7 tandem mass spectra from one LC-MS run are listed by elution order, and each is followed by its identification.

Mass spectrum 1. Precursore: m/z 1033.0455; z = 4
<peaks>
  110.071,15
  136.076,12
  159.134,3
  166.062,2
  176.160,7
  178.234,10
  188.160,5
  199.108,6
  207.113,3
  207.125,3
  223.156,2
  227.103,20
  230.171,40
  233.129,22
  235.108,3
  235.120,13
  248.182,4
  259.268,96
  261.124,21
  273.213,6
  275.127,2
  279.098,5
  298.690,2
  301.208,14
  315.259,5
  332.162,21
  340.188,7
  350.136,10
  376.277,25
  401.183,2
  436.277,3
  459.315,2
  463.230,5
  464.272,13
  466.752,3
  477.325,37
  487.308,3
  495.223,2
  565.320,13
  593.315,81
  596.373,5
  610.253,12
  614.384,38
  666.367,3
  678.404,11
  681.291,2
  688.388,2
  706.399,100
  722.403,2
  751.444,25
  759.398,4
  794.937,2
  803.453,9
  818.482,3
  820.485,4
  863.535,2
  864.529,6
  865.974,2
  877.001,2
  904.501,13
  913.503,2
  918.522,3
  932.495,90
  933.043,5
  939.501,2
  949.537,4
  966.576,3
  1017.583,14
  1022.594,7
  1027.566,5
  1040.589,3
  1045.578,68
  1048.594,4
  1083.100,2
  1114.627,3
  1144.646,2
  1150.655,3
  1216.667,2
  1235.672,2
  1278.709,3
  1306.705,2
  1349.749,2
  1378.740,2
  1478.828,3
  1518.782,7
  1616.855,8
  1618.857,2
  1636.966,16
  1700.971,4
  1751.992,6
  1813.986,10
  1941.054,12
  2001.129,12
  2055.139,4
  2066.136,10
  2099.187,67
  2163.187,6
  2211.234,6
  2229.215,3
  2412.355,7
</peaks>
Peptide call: [+229.1629]-AYELPELPYAYDALEPHIDK[+229.1629]ETM[+15.9949]TIHHTK[+229.1629] 0.90
Taxon: Bacillus subtilis
Observed mass: 4128.153 Da
Assignments: 376.277 -> y1; 477.325 -> y2; 614.384 -> y3; 751.444 -> y4; 864.529 -> y5; 301.208 -> b1; 464.272 -> b2; 593.315 -> b3; 706.399 -> b4; 803.453 -> b5; 932.495 -> b6; 1045.578 -> b7; 459.315 -> y2-H2O; 596.373 -> y3-H2O; 298.690 -> y3-H2O^2; 1278.709 -> y9-CH4SO; 2001.129 -> y13-CH4SO; 688.388 -> b4-H2O; 1027.566 -> b7-H2O; 273.213 -> a1; 436.277 -> a2; 565.320 -> a3; 678.404 -> a4; 904.501 -> a6; 1017.583 -> a7; 199.108 -> int PE-CO; 207.113 -> int YA-CO; 207.125 -> int PH-CO; 227.103 -> int PE; 233.129 -> int PY-CO; 235.108 -> int YA; 235.120 -> int PH; 261.124 -> int PY; 275.127 -> int HH; 279.098 -> int YD; 332.162 -> int PYA; 340.188 -> int ELP; 350.136 -> int AYD; 463.230 -> int PHID; 487.308 -> int K[+229.1629]E; 495.223 -> int PYAY; 610.253 -> int PYAYD; 681.291 -> int PYAYDA; 820.485 -> int PHIDK[+229.1629]; 949.537 -> int PHIDK[+229.1629]E; 110.071 -> H immonium; 136.076 -> Y immonium; 230.171 -> whole tag

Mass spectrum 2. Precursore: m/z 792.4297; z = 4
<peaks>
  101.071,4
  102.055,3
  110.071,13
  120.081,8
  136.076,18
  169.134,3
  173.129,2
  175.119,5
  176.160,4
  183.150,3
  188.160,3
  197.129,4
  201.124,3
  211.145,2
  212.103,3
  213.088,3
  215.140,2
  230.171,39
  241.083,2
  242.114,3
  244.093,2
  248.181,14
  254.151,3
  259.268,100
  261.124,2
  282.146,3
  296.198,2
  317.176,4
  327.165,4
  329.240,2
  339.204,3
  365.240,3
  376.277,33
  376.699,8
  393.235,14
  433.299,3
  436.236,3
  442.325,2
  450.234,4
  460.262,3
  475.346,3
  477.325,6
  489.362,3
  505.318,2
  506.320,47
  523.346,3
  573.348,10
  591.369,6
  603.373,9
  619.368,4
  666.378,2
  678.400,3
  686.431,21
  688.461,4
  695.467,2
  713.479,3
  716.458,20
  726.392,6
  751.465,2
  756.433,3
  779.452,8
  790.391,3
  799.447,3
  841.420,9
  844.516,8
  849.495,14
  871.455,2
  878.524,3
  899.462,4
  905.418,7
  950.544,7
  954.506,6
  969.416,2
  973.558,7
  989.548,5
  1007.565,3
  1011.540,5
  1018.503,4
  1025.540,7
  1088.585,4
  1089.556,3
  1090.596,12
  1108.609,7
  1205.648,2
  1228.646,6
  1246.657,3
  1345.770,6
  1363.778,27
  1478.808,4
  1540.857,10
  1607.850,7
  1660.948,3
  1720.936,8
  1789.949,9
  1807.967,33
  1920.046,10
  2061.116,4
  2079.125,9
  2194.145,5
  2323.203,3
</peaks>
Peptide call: [+229.1629]-YIPLQEDGTISLEDVRETVTSNTK[+229.1629] 0.99
Taxon: Bacillus subtilis
Observed mass: 3165.690 Da
Assignments: 376.277 -> y1; 477.325 -> y2; 591.369 -> y3; 678.400 -> y4; 779.452 -> y5; 878.524 -> y6; 1108.609 -> y8; 1363.778 -> y10; 1478.808 -> y11; 1607.850 -> y12; 1720.936 -> y13; 1807.967 -> y14; 2079.125 -> y17; 2194.145 -> y18; 2323.203 -> y19; 393.235 -> b1; 506.320 -> b2; 603.373 -> b3; 716.458 -> b4; 844.516 -> b5; 973.558 -> b6; 1088.585 -> b7; 1246.657 -> b9; 1090.596 -> y8-H2O; 1345.770 -> y10-H2O; 1789.949 -> y14-H2O; 2061.116 -> y17-H2O; 1228.646 -> b9-H2O; 365.240 -> a1; 688.461 -> a4; 173.129 -> int IS-CO; 183.150 -> int IP-CO; 197.129 -> int TI-H2O; 201.124 -> int IS; 211.145 -> int IP; 215.140 -> int TI; 339.204 -> int PLQ; 101.071 -> Q immonium; 102.055 -> E immonium; 136.076 -> Y immonium; 230.171 -> whole tag

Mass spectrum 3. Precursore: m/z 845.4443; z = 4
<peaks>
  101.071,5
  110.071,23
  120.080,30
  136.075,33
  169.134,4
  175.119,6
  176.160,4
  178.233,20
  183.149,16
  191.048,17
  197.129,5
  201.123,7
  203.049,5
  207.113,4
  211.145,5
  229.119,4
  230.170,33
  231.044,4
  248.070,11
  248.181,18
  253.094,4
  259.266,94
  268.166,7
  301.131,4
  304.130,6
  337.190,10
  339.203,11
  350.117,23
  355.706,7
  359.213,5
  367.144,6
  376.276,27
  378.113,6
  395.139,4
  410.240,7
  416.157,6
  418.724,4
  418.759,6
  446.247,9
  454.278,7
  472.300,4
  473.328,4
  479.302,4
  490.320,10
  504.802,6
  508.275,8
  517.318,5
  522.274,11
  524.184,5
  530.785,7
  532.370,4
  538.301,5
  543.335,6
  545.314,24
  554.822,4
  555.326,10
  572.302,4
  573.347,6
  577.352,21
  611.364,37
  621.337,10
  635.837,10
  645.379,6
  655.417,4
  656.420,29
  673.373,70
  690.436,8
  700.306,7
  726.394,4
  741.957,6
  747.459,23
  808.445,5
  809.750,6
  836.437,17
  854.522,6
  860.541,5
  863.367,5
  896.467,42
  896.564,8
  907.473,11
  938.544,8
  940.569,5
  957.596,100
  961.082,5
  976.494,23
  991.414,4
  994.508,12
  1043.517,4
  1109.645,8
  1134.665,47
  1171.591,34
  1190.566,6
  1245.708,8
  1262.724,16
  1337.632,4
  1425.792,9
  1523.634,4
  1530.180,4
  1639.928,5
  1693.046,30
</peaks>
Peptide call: [+229.1629]-DTVQYASFLGAGVYDHYQPVIVDHVISR 0.90
Taxon: Bacillus subtilis
Observed mass: 3377.748 Da
Assignments: 175.119 -> y1; 611.364 -> y5; 726.394 -> y6; 938.544 -> y8; 1134.665 -> y10; 1262.724 -> y11; 1425.792 -> y12; 446.247 -> b2; 545.314 -> b3; 673.373 -> b4; 836.437 -> b5; 907.473 -> b6; 994.508 -> b7; 1245.708 -> y11-NH3; 976.494 -> b7-H2O; 517.318 -> a3; 645.379 -> a4; 808.445 -> a5; 416.157 -> int YDH; 101.071 -> Q immonium; 110.071 -> H immonium; 120.080 -> F immonium; 136.075 -> Y immonium; 230.170 -> whole tag

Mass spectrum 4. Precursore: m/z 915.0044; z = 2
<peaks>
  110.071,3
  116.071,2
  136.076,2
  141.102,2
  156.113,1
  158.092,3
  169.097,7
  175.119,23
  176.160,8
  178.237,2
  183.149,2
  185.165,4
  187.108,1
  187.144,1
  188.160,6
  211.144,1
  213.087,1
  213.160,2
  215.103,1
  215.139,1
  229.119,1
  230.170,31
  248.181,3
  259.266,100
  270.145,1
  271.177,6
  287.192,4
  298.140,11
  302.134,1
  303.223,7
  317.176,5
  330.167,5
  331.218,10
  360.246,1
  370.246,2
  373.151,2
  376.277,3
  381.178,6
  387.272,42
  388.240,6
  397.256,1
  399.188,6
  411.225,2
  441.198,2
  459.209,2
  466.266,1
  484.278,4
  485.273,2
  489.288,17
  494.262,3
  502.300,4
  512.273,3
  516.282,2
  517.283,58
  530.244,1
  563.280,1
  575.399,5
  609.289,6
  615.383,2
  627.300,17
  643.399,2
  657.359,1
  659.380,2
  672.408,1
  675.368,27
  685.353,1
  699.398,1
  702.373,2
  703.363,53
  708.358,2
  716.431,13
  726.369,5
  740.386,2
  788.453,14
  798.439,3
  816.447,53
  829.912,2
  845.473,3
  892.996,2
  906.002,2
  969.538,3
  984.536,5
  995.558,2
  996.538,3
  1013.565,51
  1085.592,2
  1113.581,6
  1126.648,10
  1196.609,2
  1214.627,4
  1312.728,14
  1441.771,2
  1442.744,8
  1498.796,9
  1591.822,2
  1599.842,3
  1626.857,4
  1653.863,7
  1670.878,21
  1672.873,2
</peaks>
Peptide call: [+229.1629]-TGEWLPAETLDVIR 0.99
Taxon: Bacillus subtilis
Observed mass: 1827.994 Da
Assignments: 175.119 -> y1; 387.272 -> y3; 502.300 -> y4; 615.383 -> y5; 716.431 -> y6; 845.473 -> y7; 1013.565 -> y9; 1126.648 -> y10; 1312.728 -> y11; 1441.771 -> y12; 1498.796 -> y13; 331.218 -> b1; 388.240 -> b2; 517.283 -> b3; 703.363 -> b4; 816.447 -> b5; 984.536 -> b7; 1113.581 -> b8; 1214.627 -> b9; 1442.744 -> b11; 158.092 -> y1-NH3; 271.177 -> y2-NH3; 370.246 -> y3-NH3; 485.273 -> y4-NH3; 699.398 -> y6-NH3; 995.558 -> y9-H2O; 996.538 -> y9-NH3; 685.353 -> b4-H2O; 798.439 -> b5-H2O; 1196.609 -> b9-H2O; 303.223 -> a1; 360.246 -> a2; 489.288 -> a3; 675.368 -> a4; 788.453 -> a5; 1085.592 -> a8; 906.002 -> prec-H2O^2; 141.102 -> int PA-CO; 169.097 -> int PA; 183.149 -> int LP-CO; 185.165 -> int VI-CO; 187.108 -> int DV-CO; 187.144 -> int TL-CO; 211.144 -> int LP; 213.160 -> int VI; 215.103 -> int DV; 215.139 -> int TL; 229.119 -> int LD; 298.140 -> int PAE; 302.134 -> int AET; 330.167 -> int TLD; 373.151 -> int GEW; 399.188 -> int PAET; 411.225 -> int LPAE; 459.209 -> int ETLD; 512.273 -> int PAETL; 627.300 -> int PAETLD; 230.170 -> whole tag

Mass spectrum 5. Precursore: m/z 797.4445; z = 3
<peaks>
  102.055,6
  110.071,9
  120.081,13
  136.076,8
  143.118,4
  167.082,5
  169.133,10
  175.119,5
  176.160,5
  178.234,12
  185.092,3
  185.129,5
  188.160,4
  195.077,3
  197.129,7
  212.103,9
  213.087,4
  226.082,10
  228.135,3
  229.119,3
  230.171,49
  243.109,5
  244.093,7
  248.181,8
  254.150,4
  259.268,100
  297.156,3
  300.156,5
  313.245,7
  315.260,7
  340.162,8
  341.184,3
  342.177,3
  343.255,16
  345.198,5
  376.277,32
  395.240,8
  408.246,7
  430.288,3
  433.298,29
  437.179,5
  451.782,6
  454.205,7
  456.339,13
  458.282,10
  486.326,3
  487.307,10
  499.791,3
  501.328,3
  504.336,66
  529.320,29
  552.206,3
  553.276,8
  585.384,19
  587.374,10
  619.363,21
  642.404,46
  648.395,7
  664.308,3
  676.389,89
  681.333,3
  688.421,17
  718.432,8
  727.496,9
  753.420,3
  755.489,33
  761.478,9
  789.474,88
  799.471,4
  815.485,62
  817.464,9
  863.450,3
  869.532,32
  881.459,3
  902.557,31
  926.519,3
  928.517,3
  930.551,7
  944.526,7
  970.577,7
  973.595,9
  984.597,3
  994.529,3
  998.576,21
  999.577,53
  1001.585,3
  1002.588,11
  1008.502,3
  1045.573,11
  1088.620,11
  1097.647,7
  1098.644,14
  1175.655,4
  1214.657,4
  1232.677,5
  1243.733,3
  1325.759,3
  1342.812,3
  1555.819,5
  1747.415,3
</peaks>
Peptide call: [+229.1629]-DLAFILADSGLTEPVDQK[+229.1629] 0.99
Taxon: Bacillus subtilis
Observed mass: 2389.312 Da
Assignments: 376.277 -> y1; 504.336 -> y2; 619.363 -> y3; 718.432 -> y4; 815.485 -> y5; 408.246 -> y5^2; 944.526 -> y6; 1045.573 -> y7; 345.198 -> b1; 458.282 -> b2; 529.320 -> b3; 676.389 -> b4; 789.474 -> b5; 902.557 -> b6; 973.595 -> b7; 1088.620 -> b8; 1175.655 -> b9; 1232.677 -> b10; 486.326 -> y2-H2O; 487.307 -> y2-NH3; 926.519 -> y6-H2O; 1214.657 -> b10-H2O; 430.288 -> a2; 501.328 -> a3; 648.395 -> a4; 761.478 -> a5; 169.133 -> int PV-CO; 185.129 -> int LA; 197.129 -> int PV; 244.093 -> int DQ; 300.156 -> int LAD; 102.055 -> E immonium; 120.081 -> F immonium; 230.171 -> whole tag

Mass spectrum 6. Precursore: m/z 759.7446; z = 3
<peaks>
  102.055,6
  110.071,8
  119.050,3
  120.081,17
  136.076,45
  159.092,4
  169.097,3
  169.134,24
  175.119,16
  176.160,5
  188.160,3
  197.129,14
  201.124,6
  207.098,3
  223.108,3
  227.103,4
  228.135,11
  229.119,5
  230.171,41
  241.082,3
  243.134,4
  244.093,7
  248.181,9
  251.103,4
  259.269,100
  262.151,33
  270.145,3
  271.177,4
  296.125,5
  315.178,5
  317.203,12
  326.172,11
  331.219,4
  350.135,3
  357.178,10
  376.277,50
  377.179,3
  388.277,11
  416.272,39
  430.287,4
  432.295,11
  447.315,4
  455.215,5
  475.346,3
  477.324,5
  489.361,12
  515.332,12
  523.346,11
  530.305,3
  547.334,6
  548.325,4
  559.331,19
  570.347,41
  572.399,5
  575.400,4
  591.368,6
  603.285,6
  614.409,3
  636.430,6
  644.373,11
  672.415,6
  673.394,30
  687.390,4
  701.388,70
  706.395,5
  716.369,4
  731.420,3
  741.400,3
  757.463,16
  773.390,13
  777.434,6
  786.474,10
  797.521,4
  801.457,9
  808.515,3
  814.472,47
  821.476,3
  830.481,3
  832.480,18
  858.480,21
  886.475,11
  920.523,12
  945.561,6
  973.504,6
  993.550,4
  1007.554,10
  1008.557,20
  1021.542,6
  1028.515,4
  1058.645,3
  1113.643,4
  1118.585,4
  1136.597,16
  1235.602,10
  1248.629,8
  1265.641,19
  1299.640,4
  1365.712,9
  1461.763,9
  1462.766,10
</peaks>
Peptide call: [+229.1629]-EEDIGLSFDYATALFK[+229.1629] 0.90
Taxon: Bacillus subtilis
Observed mass: 2276.212 Da
Assignments: 376.277 -> y1; 523.346 -> y2; 636.430 -> y3; 808.515 -> y5; 603.285 -> b3; 716.369 -> b4; 773.390 -> b5; 886.475 -> b6; 973.504 -> b7; 1235.602 -> b9; 331.219 -> a1; 858.480 -> a6; 102.055 -> E immonium; 120.081 -> F immonium; 136.076 -> Y immonium; 230.171 -> whole tag

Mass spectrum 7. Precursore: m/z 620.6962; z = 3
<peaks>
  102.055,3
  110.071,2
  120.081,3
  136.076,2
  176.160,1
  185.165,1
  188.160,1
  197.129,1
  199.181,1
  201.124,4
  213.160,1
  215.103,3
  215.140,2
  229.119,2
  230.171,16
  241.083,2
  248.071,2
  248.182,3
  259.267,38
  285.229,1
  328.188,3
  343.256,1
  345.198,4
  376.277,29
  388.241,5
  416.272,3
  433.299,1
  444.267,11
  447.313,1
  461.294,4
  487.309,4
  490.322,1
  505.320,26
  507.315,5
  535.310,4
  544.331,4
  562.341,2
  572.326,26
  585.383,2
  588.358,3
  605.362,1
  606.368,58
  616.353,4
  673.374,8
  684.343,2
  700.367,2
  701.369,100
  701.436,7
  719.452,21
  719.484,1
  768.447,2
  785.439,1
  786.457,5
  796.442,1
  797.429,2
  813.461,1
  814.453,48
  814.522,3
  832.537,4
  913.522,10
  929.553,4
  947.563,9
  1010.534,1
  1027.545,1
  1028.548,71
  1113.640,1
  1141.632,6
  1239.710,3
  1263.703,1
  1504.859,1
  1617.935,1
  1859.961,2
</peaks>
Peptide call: [+229.1629]-DVQELVDLLTEK[+229.1629] 0.99
Taxon: Bacillus subtilis
Observed mass: 1859.067 Da
Assignments: 376.277 -> y1; 505.320 -> y2; 606.368 -> y3; 719.452 -> y4; 832.537 -> y5; 947.563 -> y6; 345.198 -> b1; 444.267 -> b2; 572.326 -> b3; 701.369 -> b4; 814.453 -> b5; 913.522 -> b6; 1028.548 -> b7; 1141.632 -> b8; 487.309 -> y2-H2O; 588.358 -> y3-H2O; 701.436 -> y4-H2O; 814.522 -> y5-H2O; 929.553 -> y6-H2O; 684.343 -> b4-NH3; 796.442 -> b5-H2O; 797.429 -> b5-NH3; 1010.534 -> b7-H2O; 416.272 -> a2; 544.331 -> a3; 673.374 -> a4; 786.457 -> a5; 1113.640 -> a8; 185.165 -> int LV-CO; 197.129 -> int LT-H2O; 201.124 -> int DL-CO; 213.160 -> int LV; 215.103 -> int VD; 215.140 -> int LT; 229.119 -> int DL; 328.188 -> int LVD; 102.055 -> E immonium; 230.171 -> whole tag

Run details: In terms of species, the sample is from Bacillus subtilis PY79. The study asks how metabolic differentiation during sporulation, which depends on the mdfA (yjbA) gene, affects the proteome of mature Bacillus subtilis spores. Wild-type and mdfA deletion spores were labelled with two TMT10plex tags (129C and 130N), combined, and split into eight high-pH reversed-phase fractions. Sample conditions: strain: PY79; material: mature spores; extract: high pH reversed-phase peptide fraction; fraction: 4. The proteins underwent trypsin digestion. Measured on Orbitrap Fusion.